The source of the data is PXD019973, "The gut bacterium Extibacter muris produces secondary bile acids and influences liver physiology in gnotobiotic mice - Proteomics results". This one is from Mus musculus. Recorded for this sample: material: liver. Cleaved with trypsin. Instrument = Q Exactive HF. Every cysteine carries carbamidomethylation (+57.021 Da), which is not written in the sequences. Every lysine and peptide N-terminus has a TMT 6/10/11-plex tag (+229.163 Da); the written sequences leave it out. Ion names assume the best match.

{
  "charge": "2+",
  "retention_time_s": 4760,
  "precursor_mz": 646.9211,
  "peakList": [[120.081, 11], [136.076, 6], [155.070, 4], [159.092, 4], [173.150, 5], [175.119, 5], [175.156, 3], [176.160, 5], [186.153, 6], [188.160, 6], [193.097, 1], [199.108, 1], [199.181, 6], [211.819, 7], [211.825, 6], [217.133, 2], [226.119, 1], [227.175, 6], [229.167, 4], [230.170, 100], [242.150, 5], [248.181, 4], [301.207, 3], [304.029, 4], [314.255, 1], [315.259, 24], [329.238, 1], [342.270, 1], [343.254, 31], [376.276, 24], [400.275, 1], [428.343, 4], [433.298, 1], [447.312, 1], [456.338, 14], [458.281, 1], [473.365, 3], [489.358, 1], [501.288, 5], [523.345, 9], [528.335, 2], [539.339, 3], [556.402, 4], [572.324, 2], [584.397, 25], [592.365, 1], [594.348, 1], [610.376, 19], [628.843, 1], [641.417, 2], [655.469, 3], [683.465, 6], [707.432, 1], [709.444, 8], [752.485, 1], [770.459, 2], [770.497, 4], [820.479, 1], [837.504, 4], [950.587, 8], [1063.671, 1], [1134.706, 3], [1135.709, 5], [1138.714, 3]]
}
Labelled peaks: 120.081 F immonium | 230.170 intact tag | 242.150 int(LQ) | 315.259 a1 | 343.254 b1 | 376.276 y1 | 428.343 a2 | 456.338 b2 | 523.345 y2 | 556.402 a3 | 584.397 b3 | 592.365 y3-H2O | 610.376 y3 | 655.469 a4 | 683.465 b4 | 709.444 y4 | 752.485 b5-H2O | 770.497 b5 | 820.479 y5-NH3 | 837.504 y5 | 950.587 y6
Assignment: ILQVSFK
Confidence: confident
Alternatives: none close
Precursor error: +0.5 ppm
Share of listed intensity explained: 69%
Backbone bonds with an ion: 6 of 6
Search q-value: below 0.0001
Protein: ELAV-like protein 1 (Elavl1, P70372)
Location: 314-320
Residues whose order the peaks leave open: none